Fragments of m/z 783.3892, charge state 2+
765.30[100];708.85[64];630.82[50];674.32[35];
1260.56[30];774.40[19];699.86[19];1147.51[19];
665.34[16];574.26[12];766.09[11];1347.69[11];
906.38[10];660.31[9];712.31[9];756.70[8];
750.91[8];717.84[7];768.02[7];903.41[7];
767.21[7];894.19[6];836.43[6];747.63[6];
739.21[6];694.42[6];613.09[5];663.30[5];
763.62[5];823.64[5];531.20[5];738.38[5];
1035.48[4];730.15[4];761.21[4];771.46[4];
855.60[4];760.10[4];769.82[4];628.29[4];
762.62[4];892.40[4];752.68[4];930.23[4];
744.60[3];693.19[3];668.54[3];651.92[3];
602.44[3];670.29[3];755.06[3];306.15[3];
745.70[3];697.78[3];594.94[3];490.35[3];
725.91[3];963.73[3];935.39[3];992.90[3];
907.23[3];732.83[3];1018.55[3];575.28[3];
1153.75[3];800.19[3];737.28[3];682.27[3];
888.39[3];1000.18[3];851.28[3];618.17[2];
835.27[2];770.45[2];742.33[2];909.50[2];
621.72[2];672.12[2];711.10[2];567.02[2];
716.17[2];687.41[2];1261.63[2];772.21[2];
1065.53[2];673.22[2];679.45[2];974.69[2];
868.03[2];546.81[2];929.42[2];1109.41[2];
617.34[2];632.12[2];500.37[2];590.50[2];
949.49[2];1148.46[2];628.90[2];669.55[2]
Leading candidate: [TMT6plex]-TSIEDQDELSSL (highly likely)
Mods: a TMT 6/10/11-plex tag on the N-terminus; Molecular formula: C62[13C]4H109N14[15N]O28; Precursor mass error: -2.1 ppm; Source protein: Eukaryotic translation initiation factor 6 (Eif6, Q3KRD8); Taxon: Rattus norvegicus; Precursor neutral mass: 1564.764 Da; Specificity: one end was not made by the enzyme; Order taken from the database: T1-I3, D5-Q6, S11-L12
Labelled peaks:
306.15: y3
660.31: b4
663.30: y6
774.40: precursor-H2O^2
888.39: y8-H2O
903.41: b6
906.38: y8
907.23: y8 M+1
1018.55: b7
1035.48: y9
1147.51: b8
1260.56: b9
1261.63: b9 M+1
1347.69: b10

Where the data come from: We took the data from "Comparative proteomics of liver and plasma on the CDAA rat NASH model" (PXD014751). Species sampled: Rattus norvegicus. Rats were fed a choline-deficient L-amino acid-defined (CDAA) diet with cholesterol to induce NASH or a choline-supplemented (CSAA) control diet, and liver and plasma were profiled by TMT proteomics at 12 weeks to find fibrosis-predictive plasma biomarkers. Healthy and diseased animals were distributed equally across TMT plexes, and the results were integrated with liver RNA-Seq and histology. Recorded for this sample: strain: Han Wistar (RjHan:WI); time: 12 weeks on diet; diet: CDAA and CSAA animals mixed in one TMT plex. The peptides result from digestion with trypsin. Spectra were recorded on Orbitrap Fusion Lumos using CID fragmentation. MS2 resolution: low (0.5 m/z tolerance).